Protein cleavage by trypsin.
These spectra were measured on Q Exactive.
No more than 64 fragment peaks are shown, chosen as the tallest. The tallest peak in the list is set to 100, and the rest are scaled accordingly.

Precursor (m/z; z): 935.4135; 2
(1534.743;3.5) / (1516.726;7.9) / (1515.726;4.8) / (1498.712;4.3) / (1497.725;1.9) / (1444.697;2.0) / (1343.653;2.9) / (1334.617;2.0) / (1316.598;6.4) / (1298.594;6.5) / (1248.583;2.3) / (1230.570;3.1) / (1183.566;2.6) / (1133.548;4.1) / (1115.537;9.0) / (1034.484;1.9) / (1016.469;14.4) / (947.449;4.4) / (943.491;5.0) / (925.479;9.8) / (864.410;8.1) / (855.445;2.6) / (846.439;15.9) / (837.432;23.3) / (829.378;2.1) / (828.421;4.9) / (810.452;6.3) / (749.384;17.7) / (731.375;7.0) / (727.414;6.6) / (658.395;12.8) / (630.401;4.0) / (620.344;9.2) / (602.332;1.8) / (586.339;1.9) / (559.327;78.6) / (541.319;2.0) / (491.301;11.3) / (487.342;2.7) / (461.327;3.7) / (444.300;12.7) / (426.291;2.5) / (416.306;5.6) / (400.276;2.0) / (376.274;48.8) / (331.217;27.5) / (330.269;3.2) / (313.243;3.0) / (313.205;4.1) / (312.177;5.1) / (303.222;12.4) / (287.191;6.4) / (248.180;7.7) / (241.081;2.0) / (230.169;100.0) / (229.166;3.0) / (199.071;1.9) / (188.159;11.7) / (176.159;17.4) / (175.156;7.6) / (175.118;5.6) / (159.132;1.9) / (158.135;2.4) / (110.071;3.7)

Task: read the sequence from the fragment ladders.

Precursor at m/z 935.4135 and 2+, hence neutral mass 1868.812 Da.

Reading the y ions from the C-terminus, with water plus a proton (19.018) as the start:
y1 376.274: +357.256 = K(+229.16)
y2 491.301: +115.027 = D
y3 620.344: +129.043 = E
y4 749.384: +129.040 = E
y5 864.410: +115.026 = D
Whole peptide (MH+) minus the last y ion: 1005.41 = a gap, not read here

b ions, from the N-terminus, starting at a proton (1.007):
b1 331.217: +330.210 = T with the terminal +229.16
b2 444.300: +113.083 = L/I
b3 559.327: +115.027 = D
b4 658.395: +99.068 = V

b 658.395 plus y 864.410 differs from the neutral mass plus two protons by 348.02 = a gap, not read here

The steps fix [TMT6plex]-TLDV[gap 348.02]DEEDK[TMT6plex], where a mass stands for residues that they leave open. Leu and Ile weigh the same, so both are written L.

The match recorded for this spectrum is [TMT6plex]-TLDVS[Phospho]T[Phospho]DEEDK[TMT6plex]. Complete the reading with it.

348.02 = S[Phospho]T[Phospho] (calculated 348.012)
The whole peptide comes to 1868.810 Da, against 1868.812 measured.

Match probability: 99%
Identified fragments: y(1) 376.274, y(2) 491.301, y(3) 620.344, y(4) 749.384, y(5) 864.410, b(1) 331.217, b(2) 444.300, b(3) 559.327, b(4) 658.395, y(3)-18 602.332, y(4)-18 731.375, y(6)-98 947.449, b(2)-18 426.291, b(3)-18 541.319, b(5)-98 727.414, a(1) 303.222, a(2) 416.306, a(4) 630.401, tag ion 230.169